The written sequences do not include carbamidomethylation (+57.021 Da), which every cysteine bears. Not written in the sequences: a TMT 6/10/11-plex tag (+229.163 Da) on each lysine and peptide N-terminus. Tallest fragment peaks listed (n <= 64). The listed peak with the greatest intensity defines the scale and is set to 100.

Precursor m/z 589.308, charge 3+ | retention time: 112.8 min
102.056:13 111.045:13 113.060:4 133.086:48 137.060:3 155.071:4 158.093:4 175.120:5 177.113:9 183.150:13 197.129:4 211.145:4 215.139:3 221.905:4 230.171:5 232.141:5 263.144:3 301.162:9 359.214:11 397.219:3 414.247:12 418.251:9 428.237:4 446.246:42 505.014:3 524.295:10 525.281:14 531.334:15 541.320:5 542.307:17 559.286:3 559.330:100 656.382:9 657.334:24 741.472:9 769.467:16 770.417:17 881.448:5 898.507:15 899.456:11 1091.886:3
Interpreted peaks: y_1 +R at 175.120, y_2 +G at 232.141, b_1 +E at 359.214, b_2 +S at 446.246, b_3 +L at 559.330, b_4 +P at 656.382, b_5 +I at 769.467, b_6 +E at 898.507, y_1-17 at 158.093, y_3-98 at 301.162, y_4-98 at 414.247, y_5-98 at 542.307, y_6-98 at 657.334, y_7-98 at 770.417, y_8-98 at 899.456, b_2-18 at 428.237, b_3-18 at 541.320, a_2 at 418.251, a_3 at 531.334, a_5 at 741.472, internal-LP-28 at 183.150, internal-LP at 211.145, E immonium at 102.056, intact tag at 230.171
Plausible peptides:
#1 ESLPIELDQLS(+79.97)GR (confidence 0.99)
Modifications: phosphorylation on S11
Elemental formula: C70[13C]4H126N18[15N]O28P
Calculated mass: 1764.8862 Da
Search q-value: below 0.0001
Stretches of unproven order: L7-S11

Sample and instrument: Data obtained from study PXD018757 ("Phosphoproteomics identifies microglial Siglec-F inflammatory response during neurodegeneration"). The biological material was derived from Mus musculus. Experimental condition: method: TMT labelled, phosphopeptide enrichment, LC-MS/MS. Protein cleavage by trypsin. Tandem mass spectra were obtained by HCD.